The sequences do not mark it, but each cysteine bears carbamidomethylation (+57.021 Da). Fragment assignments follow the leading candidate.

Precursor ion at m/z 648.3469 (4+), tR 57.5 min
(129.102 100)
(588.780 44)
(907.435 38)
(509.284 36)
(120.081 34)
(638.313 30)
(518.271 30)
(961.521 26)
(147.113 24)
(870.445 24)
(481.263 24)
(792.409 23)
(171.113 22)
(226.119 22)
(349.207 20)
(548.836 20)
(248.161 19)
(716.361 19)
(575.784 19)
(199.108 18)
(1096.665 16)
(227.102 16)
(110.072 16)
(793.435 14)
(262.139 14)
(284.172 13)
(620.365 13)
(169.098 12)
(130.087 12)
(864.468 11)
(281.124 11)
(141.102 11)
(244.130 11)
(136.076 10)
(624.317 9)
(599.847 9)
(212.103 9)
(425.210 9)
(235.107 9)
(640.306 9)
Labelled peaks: 147.113 [y1], 284.172 [y2], 509.284 [y4], 793.435 [y7], 864.468 [y8], 961.521 [y9], 481.263 [y9(2+)], 227.102 [b2], 588.780 [b10(2+)], 638.313 [b11(2+)], 716.361 [b13(2+)], 129.102 [y1-H2O], 130.087 [y1-NH3], 199.108 [a2], 226.119 [internal PAG], 110.072 [immonium H]
Leading candidate: PEIQEALHEEVVGVVPAGQVPQHK 90%
Elemental formula: C115H184N32O36 | Precursor error: +1.3 ppm | Share of listed intensity explained: 51% | Taxon: Homo sapiens

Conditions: The sample was prepared from Homo sapiens. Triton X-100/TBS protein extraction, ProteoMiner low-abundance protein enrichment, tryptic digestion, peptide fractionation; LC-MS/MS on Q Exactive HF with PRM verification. Conditions of this sample: material: liver tissue; method: LC-MS/MS, Q Exactive HF. Ion dissociation was performed by HCD.